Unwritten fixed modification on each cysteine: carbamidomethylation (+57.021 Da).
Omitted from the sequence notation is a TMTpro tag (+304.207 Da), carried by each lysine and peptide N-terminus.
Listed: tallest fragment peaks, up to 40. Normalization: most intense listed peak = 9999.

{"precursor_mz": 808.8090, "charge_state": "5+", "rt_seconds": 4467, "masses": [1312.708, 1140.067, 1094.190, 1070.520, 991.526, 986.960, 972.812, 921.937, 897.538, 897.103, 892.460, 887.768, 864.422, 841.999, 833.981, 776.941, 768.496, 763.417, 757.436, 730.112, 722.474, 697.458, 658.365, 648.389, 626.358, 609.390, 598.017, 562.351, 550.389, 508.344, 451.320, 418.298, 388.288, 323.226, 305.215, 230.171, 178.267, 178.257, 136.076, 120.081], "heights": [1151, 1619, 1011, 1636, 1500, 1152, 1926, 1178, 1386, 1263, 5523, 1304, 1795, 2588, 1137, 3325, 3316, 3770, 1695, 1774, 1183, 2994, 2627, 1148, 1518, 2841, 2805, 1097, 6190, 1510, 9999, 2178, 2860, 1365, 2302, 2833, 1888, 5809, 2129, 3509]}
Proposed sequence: LTEDEVEKLM(+15.99)AGQEDSNGCINYEAFVK, carrying a sodium ion in place of a proton (+21.982 Da) at an undetermined site [40%]; else anything else [60%]
Precursor neutral mass: 4039.009 Da
What each peak is: 120.081 (imm. F); 136.076 (imm. Y); 305.215 (tag ion); 418.298 (b1); 451.320 (y1); 550.389 (y2); 562.351 (int EK); 648.389 (b3); 697.458 (y3); 763.417 (b4); 768.496 (y4); 776.941 (b8++); 864.422 (y12++); 892.460 (b5); 921.937 (y13++); 991.526 (b6)

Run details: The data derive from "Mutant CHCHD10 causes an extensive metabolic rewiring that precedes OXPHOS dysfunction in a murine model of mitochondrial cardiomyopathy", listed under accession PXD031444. Sample organism: Mus musculus. Experimental condition: material: heart. Enzyme used for proteolysis: trypsin. Mass spectrometer: Orbitrap Fusion Lumos. Fragmentation method: HCD.